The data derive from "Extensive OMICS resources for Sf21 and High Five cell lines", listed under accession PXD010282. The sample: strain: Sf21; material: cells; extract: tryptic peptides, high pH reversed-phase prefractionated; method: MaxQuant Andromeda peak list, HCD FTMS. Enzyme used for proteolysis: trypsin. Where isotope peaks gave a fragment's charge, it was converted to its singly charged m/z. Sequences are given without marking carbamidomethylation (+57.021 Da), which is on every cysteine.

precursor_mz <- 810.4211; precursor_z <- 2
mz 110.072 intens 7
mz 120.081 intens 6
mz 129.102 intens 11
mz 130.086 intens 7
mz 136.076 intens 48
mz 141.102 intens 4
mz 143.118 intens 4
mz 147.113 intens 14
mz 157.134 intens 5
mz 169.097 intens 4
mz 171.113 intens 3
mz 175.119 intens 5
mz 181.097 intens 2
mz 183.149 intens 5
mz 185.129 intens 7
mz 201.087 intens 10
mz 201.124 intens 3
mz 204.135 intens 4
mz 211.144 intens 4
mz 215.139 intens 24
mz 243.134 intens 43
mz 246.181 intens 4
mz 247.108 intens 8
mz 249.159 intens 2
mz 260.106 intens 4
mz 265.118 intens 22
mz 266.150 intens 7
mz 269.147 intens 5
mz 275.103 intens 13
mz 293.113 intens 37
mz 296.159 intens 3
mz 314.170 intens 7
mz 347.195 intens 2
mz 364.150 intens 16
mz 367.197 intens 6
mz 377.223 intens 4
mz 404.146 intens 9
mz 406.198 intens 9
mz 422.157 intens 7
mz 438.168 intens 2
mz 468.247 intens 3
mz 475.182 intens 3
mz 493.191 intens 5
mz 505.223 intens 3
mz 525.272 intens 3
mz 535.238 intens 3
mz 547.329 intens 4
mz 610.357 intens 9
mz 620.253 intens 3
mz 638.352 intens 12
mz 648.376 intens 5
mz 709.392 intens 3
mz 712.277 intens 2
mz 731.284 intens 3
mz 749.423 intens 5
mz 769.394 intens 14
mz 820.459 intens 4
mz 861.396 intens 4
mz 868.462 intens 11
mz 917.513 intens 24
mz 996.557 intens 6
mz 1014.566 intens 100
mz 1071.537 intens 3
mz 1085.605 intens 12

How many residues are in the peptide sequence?
The peptide is 15 residues long.

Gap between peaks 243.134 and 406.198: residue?
The difference is 163.064, which corresponds to tyrosine (Y), residue mass 163.063.

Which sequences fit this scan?
IEYEAPPATTGIMVK
Chance of being right: 99%

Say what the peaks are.
y1 at 147.113; y2 at 246.181; y3 at 377.223; y5 at 547.329; y6 at 648.376; y7 at 749.423; y8 at 820.459; y9 at 917.513; y10 at 1014.566; y11 at 1085.605; b2 at 243.134; b3 at 406.198; b4 at 535.238; y1-H2O at 129.102; y1-NH3 at 130.086; y10-H2O at 996.557; a2 at 215.139; int(AP-CO) at 141.102; int(GI-CO) at 143.118; int(AP) at 169.097; int(GI) at 171.113; int(EA) at 201.087; int(EY-CO) at 265.118; int(APP) at 266.150; int(EY-H2O) at 275.103; int(EY) at 293.113; int(YEA) at 364.150; int(PPAT) at 367.197; int(EYE-H2O) at 404.146; int(EYE) at 422.157; int(PPATT) at 468.247; int(EYEA) at 493.191; imm(Y) at 136.076

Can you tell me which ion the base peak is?
The annotation at m/z 1014.566 is y10, which stands for the last 10 residues (PPATTGIMVK), charge 1+.

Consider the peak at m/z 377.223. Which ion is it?
Ion y3 is the peak at m/z 377.223: the last 3 residues (MVK), charge 1+.

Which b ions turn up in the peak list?
b2, b3 and b4.